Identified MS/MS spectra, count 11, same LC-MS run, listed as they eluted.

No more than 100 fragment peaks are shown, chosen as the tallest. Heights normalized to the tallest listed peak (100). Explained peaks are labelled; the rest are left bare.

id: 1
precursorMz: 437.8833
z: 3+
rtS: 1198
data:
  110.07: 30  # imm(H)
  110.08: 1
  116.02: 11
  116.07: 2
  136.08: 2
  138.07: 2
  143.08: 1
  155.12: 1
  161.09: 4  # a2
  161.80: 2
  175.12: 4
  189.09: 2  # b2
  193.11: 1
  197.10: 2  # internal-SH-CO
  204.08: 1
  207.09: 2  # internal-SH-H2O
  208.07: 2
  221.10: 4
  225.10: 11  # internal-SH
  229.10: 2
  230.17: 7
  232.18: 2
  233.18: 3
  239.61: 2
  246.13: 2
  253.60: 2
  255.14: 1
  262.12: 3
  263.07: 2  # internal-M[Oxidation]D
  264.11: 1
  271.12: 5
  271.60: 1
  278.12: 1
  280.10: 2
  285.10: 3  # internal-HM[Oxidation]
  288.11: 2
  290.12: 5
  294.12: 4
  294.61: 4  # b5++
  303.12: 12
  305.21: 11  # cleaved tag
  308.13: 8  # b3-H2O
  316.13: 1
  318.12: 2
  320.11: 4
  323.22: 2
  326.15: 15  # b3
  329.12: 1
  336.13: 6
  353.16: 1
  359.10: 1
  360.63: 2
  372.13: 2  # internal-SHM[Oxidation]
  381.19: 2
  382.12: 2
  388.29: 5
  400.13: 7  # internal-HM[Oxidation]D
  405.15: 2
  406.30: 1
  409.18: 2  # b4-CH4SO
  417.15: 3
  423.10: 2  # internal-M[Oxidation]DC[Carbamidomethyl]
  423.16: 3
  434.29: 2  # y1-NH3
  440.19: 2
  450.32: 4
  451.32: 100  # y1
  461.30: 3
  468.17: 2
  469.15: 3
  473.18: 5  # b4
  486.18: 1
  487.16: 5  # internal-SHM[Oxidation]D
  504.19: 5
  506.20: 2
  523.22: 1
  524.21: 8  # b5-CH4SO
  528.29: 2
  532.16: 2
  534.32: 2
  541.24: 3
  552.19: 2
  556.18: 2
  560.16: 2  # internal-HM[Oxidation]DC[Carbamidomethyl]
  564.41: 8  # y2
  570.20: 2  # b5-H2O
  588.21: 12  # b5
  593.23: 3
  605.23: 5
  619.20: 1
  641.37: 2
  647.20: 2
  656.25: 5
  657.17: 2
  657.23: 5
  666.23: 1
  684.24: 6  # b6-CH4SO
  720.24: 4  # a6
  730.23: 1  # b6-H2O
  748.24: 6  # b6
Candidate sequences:
1. TSHM[Oxidation]DC[Carbamidomethyl]IK[TMTpro]	0.99

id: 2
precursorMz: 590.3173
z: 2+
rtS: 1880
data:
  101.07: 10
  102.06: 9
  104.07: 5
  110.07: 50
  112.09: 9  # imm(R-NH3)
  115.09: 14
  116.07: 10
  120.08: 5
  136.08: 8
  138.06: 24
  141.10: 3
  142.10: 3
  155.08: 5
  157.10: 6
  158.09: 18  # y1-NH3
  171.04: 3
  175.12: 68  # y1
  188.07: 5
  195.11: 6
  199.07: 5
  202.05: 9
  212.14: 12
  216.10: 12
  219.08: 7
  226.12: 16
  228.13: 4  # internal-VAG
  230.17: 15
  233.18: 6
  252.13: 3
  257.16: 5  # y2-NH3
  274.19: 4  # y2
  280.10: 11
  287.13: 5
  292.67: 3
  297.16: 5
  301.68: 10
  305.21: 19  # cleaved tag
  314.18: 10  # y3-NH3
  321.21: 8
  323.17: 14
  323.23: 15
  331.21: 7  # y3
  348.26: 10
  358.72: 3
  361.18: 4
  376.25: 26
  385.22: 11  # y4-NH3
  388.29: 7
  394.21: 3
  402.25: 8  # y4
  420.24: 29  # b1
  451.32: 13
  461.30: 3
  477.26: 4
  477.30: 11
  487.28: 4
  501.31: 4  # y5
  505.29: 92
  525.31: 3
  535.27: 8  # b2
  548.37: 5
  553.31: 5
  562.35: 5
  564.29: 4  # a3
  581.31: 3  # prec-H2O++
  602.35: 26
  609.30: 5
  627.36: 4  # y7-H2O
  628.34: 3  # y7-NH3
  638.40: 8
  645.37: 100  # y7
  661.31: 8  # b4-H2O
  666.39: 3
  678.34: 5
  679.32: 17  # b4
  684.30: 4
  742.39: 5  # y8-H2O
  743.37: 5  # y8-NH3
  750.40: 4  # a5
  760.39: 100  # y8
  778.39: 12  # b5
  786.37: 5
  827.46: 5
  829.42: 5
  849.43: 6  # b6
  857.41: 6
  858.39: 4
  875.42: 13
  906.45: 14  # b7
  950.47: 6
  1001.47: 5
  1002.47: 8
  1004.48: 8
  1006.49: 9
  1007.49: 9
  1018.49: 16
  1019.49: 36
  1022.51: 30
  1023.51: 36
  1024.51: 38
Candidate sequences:
1. [TMTpro]-N[Deamidated]DGSVAGVR	0.99

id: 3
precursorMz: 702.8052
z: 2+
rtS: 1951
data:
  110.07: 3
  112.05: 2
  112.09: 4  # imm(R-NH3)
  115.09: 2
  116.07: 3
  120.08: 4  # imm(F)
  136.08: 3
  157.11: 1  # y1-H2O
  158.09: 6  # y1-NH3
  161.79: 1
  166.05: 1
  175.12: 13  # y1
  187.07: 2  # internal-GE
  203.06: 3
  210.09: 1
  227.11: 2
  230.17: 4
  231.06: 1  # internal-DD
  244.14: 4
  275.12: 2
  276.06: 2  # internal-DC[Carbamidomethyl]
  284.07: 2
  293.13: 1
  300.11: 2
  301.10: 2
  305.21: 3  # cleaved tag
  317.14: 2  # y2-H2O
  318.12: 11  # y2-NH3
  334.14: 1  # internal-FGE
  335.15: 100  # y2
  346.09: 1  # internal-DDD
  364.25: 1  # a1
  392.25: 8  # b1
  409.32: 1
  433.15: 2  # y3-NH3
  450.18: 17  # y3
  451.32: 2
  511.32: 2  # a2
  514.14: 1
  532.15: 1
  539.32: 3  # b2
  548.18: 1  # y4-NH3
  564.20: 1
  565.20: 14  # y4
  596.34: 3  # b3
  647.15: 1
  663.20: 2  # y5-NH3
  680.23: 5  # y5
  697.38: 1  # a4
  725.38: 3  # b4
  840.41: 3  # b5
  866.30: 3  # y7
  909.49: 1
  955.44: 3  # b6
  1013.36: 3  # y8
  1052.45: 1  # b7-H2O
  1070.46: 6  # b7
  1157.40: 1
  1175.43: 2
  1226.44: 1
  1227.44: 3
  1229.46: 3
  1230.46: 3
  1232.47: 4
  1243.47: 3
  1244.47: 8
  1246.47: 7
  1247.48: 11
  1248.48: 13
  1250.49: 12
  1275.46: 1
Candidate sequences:
1. [TMTpro]-SFGEDDDC[Carbamidomethyl]R	0.99

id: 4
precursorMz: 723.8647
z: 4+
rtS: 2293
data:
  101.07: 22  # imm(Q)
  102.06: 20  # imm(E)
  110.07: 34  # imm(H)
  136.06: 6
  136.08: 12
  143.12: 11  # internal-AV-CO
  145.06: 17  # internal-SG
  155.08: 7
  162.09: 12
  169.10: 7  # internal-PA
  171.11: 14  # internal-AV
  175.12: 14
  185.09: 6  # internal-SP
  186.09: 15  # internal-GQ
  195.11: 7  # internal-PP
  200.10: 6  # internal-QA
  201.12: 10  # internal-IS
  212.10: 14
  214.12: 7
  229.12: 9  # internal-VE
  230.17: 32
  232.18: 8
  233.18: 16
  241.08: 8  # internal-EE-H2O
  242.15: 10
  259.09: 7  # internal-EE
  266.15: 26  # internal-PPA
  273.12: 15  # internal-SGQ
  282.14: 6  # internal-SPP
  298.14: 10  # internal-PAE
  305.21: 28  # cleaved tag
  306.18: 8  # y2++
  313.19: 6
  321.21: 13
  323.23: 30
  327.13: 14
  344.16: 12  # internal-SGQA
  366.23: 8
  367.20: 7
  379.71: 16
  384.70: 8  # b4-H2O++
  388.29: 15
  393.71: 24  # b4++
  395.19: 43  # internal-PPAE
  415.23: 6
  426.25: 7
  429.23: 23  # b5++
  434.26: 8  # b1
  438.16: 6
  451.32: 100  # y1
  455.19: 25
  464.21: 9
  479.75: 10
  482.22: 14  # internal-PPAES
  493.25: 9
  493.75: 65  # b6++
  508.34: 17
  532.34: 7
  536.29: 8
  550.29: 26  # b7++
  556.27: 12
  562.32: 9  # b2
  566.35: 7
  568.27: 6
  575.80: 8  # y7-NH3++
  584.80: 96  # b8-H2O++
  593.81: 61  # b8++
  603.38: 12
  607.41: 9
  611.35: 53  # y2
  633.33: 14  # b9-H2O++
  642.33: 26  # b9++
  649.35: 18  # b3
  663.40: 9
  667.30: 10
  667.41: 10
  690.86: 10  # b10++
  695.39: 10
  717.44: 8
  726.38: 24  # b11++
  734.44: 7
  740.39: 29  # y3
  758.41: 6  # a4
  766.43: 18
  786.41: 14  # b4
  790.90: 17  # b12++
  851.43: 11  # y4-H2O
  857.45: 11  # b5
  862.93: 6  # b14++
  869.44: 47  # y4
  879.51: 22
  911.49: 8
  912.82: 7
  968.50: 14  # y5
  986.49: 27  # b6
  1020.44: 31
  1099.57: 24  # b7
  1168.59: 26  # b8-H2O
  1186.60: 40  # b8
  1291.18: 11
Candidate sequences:
1. [TMTpro]-EQSHAEISPPAESGQAVEEC[Carbamidomethyl]K[TMTpro] with an M+1 precursor	0.99

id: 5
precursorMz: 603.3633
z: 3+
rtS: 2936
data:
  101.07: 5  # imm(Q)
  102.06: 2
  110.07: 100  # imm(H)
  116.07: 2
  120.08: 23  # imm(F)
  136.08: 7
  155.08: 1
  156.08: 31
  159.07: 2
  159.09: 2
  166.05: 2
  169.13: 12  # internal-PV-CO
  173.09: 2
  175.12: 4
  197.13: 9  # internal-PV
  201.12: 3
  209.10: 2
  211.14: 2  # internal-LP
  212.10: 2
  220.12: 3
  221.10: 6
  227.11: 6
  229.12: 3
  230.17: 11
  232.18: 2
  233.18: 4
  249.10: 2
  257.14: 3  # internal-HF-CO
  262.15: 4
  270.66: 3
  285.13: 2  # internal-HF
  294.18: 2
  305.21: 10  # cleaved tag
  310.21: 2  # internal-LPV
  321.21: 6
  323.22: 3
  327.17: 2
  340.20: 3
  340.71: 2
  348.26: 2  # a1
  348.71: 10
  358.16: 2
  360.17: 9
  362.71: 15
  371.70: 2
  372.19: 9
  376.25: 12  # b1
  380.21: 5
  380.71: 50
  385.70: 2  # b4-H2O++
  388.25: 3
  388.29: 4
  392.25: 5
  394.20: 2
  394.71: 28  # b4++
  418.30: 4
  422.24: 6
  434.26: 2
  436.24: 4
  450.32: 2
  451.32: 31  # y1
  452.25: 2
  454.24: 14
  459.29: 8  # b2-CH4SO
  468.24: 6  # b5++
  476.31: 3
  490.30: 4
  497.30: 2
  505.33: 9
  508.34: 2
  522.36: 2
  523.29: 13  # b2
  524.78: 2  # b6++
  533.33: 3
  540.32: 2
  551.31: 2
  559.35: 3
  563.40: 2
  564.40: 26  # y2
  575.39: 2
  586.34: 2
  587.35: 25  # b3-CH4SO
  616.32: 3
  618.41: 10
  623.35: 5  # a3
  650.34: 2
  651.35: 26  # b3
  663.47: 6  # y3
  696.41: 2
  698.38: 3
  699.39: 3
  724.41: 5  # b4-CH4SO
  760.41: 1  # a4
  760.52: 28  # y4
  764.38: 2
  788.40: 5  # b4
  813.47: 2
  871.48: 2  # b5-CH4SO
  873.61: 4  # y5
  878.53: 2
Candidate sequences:
1. [TMTpro]-AM[Oxidation]QHFLPVLK[TMTpro]	0.99

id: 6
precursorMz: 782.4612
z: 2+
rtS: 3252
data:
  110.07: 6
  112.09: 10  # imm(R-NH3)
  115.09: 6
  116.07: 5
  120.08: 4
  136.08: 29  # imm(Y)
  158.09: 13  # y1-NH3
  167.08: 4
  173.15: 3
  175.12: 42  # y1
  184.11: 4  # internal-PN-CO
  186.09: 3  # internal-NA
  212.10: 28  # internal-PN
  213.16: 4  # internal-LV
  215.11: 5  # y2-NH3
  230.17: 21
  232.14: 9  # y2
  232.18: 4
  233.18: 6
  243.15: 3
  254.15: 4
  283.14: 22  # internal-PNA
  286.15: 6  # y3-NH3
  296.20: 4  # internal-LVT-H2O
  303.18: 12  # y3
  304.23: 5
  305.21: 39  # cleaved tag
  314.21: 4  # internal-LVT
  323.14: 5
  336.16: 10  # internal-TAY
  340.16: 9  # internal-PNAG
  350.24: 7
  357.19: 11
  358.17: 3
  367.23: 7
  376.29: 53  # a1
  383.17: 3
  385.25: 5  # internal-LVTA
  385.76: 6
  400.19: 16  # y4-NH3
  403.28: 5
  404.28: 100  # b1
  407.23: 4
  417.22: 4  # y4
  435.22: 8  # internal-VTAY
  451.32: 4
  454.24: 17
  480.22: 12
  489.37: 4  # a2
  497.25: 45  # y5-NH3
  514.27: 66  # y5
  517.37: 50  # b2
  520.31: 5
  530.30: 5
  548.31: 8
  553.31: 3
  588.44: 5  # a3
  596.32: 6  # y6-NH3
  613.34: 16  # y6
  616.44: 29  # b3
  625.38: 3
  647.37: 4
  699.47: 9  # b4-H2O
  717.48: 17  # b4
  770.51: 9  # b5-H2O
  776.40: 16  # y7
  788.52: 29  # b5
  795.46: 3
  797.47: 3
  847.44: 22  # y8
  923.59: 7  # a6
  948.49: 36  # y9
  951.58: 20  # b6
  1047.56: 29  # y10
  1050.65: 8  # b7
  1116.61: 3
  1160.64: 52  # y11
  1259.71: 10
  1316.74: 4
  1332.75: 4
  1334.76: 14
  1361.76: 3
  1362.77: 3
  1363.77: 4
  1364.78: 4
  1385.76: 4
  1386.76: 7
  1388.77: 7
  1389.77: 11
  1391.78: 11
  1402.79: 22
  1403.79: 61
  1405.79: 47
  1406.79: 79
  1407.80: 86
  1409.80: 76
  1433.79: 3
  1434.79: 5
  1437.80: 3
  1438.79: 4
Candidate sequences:
1. [TMTpro]-VLVTAYVPNAGR	0.99

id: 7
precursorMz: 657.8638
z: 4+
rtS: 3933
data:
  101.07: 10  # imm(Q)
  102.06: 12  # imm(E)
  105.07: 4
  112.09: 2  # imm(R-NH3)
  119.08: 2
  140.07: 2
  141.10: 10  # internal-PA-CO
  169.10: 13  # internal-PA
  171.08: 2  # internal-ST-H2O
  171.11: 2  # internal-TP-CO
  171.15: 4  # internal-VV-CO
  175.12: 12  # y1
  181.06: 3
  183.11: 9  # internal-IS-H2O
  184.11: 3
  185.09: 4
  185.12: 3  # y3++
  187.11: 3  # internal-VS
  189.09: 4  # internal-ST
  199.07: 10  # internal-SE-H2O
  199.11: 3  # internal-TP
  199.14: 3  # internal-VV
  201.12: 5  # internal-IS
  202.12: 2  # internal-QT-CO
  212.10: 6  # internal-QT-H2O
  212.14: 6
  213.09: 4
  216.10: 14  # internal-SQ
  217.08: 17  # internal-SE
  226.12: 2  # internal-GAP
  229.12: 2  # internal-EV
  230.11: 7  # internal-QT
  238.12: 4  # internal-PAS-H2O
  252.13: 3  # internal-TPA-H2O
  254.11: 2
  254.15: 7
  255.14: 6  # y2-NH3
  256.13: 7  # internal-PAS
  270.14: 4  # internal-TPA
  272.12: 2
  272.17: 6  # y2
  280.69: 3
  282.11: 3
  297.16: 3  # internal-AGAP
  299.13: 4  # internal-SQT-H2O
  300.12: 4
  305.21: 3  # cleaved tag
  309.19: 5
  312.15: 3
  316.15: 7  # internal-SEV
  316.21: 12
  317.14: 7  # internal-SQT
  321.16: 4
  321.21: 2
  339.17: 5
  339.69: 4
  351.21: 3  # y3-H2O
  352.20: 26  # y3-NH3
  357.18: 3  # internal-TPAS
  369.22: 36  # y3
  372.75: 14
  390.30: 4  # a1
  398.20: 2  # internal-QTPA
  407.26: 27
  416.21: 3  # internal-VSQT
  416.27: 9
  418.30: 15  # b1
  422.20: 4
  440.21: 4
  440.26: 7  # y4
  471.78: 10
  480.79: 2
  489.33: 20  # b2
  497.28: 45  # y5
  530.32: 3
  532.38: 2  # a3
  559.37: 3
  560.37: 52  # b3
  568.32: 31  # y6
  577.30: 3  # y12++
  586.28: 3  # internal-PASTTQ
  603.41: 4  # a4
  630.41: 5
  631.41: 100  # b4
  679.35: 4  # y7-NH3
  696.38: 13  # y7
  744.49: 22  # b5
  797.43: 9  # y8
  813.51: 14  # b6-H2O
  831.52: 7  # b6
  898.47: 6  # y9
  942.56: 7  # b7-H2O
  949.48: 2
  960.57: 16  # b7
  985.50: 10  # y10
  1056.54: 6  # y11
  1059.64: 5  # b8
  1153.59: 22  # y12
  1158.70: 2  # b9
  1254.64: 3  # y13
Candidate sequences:
1. [TMTpro]-LAAAISEVVSQTPASTTQAGAPPR with an M+1 precursor	0.99

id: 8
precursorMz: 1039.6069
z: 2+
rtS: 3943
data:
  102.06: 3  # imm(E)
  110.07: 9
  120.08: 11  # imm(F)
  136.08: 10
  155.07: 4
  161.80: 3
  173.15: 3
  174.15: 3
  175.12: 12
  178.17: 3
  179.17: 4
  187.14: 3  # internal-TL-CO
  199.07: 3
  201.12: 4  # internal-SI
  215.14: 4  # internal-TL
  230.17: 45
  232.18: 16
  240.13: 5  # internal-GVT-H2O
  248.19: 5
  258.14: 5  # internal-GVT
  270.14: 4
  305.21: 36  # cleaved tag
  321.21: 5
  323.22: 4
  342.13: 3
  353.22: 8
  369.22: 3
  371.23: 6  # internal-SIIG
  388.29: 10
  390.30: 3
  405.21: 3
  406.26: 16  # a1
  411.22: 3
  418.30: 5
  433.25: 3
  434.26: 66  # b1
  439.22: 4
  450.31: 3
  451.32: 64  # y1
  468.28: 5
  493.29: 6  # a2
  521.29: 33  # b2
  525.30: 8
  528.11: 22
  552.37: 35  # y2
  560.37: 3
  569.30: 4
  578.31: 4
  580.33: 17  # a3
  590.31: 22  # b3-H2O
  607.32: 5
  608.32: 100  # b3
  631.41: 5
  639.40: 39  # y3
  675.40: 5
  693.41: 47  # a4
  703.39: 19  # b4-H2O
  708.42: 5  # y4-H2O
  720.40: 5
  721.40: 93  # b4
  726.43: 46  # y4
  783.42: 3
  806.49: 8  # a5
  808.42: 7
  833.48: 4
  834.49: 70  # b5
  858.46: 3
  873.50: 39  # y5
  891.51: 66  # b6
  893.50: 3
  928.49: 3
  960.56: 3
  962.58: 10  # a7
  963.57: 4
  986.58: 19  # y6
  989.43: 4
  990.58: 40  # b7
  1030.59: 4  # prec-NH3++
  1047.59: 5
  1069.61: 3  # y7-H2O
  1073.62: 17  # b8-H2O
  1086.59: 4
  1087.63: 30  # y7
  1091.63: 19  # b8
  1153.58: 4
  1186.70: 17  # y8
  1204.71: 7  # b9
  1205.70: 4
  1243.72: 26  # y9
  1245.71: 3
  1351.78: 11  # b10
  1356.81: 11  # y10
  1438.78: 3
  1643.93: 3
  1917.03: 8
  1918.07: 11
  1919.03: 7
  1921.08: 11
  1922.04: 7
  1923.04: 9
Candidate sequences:
1. [TMTpro]-ESSIIGVTLFSSTK[TMTpro] with an M+1 precursor	0.99

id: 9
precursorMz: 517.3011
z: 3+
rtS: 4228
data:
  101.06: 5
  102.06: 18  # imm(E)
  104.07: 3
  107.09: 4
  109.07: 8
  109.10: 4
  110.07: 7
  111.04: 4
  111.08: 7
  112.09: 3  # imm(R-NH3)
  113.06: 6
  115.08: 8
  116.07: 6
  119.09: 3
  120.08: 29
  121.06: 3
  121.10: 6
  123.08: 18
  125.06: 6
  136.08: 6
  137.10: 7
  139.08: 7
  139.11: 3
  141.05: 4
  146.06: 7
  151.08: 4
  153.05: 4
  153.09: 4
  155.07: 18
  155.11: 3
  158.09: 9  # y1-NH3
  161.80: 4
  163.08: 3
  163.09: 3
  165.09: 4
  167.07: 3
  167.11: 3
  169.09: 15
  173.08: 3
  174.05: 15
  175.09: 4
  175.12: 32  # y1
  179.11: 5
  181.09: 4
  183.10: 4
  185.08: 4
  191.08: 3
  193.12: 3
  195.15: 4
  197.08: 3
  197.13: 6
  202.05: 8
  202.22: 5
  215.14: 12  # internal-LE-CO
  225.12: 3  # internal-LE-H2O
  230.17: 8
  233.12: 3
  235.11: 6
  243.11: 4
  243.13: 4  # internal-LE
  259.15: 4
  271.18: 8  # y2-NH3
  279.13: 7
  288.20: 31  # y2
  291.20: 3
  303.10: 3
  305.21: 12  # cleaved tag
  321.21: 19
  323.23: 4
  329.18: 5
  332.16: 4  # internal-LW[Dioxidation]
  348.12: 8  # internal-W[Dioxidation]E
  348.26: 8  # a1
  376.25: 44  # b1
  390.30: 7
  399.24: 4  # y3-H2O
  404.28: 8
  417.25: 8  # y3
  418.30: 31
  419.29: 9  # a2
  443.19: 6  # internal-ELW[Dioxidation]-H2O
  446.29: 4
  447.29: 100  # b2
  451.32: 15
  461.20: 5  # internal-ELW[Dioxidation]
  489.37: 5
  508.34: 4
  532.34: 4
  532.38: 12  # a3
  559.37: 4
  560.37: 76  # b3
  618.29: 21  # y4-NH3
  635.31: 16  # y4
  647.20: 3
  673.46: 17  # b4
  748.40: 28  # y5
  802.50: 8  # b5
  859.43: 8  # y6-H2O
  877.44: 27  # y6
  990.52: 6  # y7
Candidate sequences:
1. [TMTpro]-AALLELW[Dioxidation]ELR	0.90

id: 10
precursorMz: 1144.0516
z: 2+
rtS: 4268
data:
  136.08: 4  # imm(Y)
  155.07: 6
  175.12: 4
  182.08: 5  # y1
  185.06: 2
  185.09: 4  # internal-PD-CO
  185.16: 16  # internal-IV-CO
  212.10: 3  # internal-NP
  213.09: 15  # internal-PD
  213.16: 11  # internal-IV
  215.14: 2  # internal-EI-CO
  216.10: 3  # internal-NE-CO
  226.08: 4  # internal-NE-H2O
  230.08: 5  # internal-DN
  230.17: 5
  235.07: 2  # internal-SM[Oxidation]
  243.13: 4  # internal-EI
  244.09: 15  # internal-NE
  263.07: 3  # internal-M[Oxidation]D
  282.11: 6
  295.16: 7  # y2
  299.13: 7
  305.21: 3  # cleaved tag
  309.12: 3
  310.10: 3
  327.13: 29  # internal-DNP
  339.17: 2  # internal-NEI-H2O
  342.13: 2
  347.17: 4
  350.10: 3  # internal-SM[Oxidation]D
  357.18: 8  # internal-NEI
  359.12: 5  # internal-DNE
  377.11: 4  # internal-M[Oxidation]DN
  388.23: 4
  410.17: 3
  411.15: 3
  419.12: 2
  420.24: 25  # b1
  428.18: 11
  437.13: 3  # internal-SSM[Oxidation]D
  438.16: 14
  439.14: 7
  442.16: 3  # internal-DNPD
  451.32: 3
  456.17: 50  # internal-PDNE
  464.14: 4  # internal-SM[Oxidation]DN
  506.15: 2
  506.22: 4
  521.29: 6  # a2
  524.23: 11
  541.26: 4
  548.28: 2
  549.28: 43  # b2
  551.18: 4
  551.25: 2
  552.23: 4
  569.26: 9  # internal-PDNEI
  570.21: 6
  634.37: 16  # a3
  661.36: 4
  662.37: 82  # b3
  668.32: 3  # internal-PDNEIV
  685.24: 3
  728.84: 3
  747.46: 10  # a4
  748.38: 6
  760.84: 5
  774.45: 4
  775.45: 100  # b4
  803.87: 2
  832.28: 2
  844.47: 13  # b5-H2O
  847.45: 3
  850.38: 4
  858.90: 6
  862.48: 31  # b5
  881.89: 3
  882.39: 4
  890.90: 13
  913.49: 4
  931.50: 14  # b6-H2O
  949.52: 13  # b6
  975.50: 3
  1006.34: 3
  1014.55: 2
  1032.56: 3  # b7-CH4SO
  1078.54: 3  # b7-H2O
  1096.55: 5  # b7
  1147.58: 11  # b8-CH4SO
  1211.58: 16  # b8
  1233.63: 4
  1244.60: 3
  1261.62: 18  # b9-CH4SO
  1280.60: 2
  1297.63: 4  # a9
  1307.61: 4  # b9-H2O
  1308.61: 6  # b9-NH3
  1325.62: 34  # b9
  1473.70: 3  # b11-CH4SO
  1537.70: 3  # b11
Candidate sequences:
1. [TMTpro]-DEIISSM[Oxidation]DNPDNEIVLY	0.99

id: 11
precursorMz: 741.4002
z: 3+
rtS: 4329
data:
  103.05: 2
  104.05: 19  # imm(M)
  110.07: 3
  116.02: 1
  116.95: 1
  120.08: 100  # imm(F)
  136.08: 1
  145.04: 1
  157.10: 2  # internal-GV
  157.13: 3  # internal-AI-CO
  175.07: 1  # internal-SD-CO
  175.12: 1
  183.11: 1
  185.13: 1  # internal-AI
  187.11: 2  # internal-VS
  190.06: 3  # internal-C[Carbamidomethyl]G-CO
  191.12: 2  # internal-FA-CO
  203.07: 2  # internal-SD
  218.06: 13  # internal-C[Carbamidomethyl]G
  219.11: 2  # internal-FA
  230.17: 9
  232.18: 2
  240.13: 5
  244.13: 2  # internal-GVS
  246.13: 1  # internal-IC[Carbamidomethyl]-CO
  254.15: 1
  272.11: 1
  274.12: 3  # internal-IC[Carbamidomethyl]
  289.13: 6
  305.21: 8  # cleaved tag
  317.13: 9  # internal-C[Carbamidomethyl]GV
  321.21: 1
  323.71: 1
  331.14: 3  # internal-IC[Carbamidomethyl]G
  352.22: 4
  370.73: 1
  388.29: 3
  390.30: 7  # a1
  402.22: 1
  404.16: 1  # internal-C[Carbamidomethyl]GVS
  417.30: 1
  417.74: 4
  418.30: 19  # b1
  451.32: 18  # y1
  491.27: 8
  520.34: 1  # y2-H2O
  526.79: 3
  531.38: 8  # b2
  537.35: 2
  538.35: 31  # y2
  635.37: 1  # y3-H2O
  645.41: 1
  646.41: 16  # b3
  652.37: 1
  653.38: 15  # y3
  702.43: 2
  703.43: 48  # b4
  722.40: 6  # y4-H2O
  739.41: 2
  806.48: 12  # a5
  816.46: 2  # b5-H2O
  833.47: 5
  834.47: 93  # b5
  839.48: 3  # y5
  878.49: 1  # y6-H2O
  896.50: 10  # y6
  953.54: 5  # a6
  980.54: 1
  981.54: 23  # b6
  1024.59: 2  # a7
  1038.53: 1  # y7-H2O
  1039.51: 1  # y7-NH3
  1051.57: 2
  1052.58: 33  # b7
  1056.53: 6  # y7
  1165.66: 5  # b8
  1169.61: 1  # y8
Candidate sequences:
1. [TMTpro]-ILDGMFAIC[Carbamidomethyl]GVSDSK[TMTpro] with an M+1 precursor	0.99

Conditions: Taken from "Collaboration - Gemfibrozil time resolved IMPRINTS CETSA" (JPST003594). Source species: Homo sapiens. PC3 cells treated with gemfibrozil or DMSO, heat-challenged at several temperatures, soluble proteins digested, TMT16 labelled and pooled per temperature, fractionated offline, analysed on a Q Exactive. Conditions of this sample: strain: PC3; fraction: 18. The proteins underwent trypsin digestion. Fragmentation was carried out by HCD, with Q Exactive as the instrument.